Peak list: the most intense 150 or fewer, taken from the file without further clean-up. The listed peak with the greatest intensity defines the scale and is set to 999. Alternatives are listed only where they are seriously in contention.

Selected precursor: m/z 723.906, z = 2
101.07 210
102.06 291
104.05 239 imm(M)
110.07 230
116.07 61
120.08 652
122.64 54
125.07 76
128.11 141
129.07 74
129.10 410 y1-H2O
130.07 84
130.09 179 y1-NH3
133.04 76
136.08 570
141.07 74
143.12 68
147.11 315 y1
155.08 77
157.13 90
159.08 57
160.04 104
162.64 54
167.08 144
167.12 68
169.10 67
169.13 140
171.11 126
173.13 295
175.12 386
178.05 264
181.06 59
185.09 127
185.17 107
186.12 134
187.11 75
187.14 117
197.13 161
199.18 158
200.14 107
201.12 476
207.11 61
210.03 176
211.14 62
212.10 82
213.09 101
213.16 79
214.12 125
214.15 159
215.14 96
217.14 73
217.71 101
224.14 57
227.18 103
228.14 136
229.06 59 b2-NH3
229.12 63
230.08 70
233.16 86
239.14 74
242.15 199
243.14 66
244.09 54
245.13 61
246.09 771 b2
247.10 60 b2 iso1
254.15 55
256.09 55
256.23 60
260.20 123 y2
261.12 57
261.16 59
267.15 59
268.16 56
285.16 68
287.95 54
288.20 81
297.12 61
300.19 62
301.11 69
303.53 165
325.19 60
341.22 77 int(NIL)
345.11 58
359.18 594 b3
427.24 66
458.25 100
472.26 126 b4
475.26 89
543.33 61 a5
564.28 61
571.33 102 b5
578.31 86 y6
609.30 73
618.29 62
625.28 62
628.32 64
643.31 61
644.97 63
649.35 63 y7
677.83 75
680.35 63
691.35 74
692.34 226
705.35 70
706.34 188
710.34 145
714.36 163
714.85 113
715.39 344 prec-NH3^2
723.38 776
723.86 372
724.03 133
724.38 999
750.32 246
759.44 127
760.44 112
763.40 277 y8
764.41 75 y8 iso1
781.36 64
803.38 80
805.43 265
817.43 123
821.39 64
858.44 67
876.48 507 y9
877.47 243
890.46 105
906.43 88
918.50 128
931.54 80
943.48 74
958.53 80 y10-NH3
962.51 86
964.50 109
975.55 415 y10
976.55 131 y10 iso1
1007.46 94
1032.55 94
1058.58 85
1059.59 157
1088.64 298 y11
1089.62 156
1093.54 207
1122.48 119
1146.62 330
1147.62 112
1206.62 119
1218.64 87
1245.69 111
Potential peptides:
1. MNILVINAGSSSLK (0.99)
PTMs: none | Chemical formula: C62H111N17O20S | Theoretical neutral mass: 1445.7912 Da | Share of listed intensity explained: 24% | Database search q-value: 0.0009 | Protein: Acetate kinase (ackA, A0A3D9IAK3) | Residues: 1-14 | Order not fixed by the main ion series: M1-N2, G9-S12
Probably co-isolated: IKLISVVPSIDTGVC(+57.02)DAQTR, charge 3, m/z 724.73; its peaks: y1 175.12, y4 475.26, y6 750.32, y9 1007.46, y10 1122.48

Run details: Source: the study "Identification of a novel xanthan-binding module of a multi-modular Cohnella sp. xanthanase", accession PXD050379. The sample was prepared from Cohnella sp. Experimental condition: strain: 56 VKM B-36720; genome: JAZDQE000000000; material: culture supernatant (secretome); extract: in-gel tryptic digest. Cleavage enzyme: trypsin. Fragmentation was carried out by HCD, with Q Exactive HF as the instrument.